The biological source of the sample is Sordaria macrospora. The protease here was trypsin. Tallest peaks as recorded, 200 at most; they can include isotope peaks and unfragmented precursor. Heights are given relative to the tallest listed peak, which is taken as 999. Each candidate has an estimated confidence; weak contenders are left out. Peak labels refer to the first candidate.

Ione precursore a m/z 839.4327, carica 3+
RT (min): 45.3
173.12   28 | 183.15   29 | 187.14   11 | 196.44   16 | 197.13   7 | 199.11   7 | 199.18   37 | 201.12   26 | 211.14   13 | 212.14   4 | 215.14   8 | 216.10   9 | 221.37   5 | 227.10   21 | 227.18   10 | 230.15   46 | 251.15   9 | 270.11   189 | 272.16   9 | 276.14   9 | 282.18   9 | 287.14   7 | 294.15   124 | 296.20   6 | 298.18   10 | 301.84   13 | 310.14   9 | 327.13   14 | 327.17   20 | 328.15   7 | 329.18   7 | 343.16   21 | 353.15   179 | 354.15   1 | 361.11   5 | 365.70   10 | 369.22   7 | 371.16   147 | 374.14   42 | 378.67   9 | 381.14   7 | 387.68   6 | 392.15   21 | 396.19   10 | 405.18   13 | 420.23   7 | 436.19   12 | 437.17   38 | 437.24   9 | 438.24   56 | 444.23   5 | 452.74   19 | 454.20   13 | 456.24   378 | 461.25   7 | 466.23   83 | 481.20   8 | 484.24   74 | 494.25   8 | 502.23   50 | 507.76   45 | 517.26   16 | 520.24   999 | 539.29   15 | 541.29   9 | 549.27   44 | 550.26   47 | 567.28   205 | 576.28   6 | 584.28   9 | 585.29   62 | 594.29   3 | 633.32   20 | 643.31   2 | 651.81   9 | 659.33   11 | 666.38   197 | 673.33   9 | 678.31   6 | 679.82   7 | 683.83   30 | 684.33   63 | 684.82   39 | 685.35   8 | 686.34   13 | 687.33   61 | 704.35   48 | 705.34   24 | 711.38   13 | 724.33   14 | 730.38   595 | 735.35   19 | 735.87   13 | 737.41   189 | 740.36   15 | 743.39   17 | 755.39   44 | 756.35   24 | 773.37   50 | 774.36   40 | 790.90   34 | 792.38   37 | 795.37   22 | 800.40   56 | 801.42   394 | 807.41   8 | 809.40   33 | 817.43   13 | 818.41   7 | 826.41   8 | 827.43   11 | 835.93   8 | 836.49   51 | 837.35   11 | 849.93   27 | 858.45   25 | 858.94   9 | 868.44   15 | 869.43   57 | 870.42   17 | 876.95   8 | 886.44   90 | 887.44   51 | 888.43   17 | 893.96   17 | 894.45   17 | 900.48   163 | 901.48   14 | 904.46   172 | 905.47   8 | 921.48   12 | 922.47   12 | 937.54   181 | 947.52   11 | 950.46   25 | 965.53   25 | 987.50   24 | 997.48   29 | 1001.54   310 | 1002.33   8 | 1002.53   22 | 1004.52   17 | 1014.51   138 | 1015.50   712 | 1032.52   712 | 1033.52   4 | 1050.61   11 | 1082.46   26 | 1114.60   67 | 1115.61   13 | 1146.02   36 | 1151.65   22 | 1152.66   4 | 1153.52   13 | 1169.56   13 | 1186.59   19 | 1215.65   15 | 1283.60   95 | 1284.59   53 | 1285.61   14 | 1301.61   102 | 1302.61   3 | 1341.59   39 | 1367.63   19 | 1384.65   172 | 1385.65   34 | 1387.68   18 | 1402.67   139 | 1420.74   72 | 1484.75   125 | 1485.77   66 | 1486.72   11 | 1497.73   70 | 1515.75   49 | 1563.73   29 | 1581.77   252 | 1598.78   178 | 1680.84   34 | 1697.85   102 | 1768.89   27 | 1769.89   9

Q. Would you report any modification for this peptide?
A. Yes - oxidation on M22.

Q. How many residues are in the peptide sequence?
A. It has 23 residues.

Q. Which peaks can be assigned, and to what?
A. 183.15 -> internal-PI-CO, 187.14 -> internal-TL-CO, 197.13 -> internal-TL-H2O, 199.11 -> internal-PE-CO, 201.12 -> internal-SL, 211.14 -> internal-PI, 215.14 -> internal-TL, 216.10 -> b2+, 227.10 -> internal-PE, 230.15 -> y2-CH4SO+, 251.15 -> internal-HL, 270.11 -> internal-PGD, 272.16 -> internal-TVA, 276.14 -> y2-H2O+, 282.18 -> internal-API, 294.15 -> y2+, 329.18 -> internal-SLQ, 365.70 -> y6++, 369.22 -> internal-TVAP, 371.16 -> internal-PGDT, 374.14 -> internal-PEM[Oxidation], 387.68 -> b7-NH3++, 396.19 -> b7++, 405.18 -> y3-H2O+, 436.19 -> b4-H2O+, 437.17 -> b4-NH3+, 437.24 -> internal-PIPE, 444.23 -> b8-NH3++, 452.74 -> b8++, 454.20 -> b4+, 456.24 -> y4-CH4SO+, 484.24 -> internal-PGDTL, 502.23 -> y4-H2O+, 507.76 -> b9-H2O++, 520.24 -> y4+, 549.27 -> b5-H2O+, 550.26 -> b5-NH3+, 567.28 -> b5+, 585.29 -> b11-NH3++, 633.32 -> y5+, 666.38 -> y6-CH4SO+, 685.35 -> y13-H2O++, 686.34 -> b6-H2O+, 687.33 -> b6-NH3+, 704.35 -> b6+, 730.38 -> y6+, 737.41 -> y7-CH4SO+, 773.37 -> b7-H2O+, 774.36 -> b7-NH3+, 800.40 -> b15-NH3++, 801.42 -> y7+, 836.49 -> y8-CH4SO+, 849.93 -> b16-NH3++, 858.45 -> b16++, 886.44 -> b8-H2O+, 887.44 -> b8-H2O+ M+1, 893.96 -> b17++, 900.48 -> y8+, 901.48 -> y8+ M+1, 904.46 -> b8+, 905.47 -> b8+ M+1, 937.54 -> y9-CH4SO+, 1001.54 -> y9+, 1002.53 -> y9+ M+1, 1004.52 -> a9+, 1014.51 -> b9-H2O+, 1015.50 -> b9-NH3+, 1032.52 -> b9+, 1033.52 -> b9+ M+1, 1114.60 -> y10+, 1115.61 -> y10+ M+1, 1169.56 -> b11-NH3+, 1186.59 -> b11+, 1215.65 -> y11+, 1283.60 -> b12-H2O+, 1284.59 -> b12-H2O+ M+1, 1285.61 -> b12-H2O+ M+2, 1301.61 -> b12+, 1302.61 -> b12+ M+1, 1384.65 -> b13-H2O+, 1385.65 -> b13-H2O+ M+1, 1402.67 -> b13+, 1484.75 -> y14+, 1497.73 -> b14-H2O+, 1515.75 -> b14+, 1598.78 -> b15-H2O+, 1697.85 -> b16-H2O+, 1768.89 -> b17-H2O+, 1769.89 -> b17-H2O+ M+1

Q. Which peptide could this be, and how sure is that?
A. QSTHLHSLQPGDTLTVAPIPEM[Oxidation]K [confident, 99%]

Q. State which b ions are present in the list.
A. b2, b4, b5, b6, b7, b8, b9, b11, b12, b13, b14, b16 and b17.

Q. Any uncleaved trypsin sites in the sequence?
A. Zero.